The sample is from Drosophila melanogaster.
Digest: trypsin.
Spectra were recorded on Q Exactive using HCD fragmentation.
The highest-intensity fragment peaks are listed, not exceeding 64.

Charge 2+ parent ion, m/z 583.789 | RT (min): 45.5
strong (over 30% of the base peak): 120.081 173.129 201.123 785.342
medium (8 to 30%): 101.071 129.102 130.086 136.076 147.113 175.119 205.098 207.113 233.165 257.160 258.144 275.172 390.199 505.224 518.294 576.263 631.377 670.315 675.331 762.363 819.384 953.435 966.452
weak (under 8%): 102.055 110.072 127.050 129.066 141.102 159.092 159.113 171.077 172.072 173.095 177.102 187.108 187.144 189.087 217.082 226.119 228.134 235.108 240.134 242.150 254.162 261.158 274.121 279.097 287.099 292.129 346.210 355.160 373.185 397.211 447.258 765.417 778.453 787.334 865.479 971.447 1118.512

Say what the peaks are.
101.071,immonium Q
120.081,immonium F
129.102,y1-H2O
130.086,y1-NH3
147.113,y1
159.113,internal SV-CO
173.129,a2
177.102,internal FG-CO
187.108,internal SV
201.123,b2
205.098,internal FG
233.165,internal LF-CO
257.160,y2-H2O
258.144,y2-NH3
261.158,internal LF
275.172,y2
292.129,internal FGS
390.199,y3
505.224,y4
576.263,y5
675.331,y6
762.363,y7
819.384,y8
966.452,y9

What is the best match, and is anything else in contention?
SLFGSVADDQK
Conf.: secure, 99%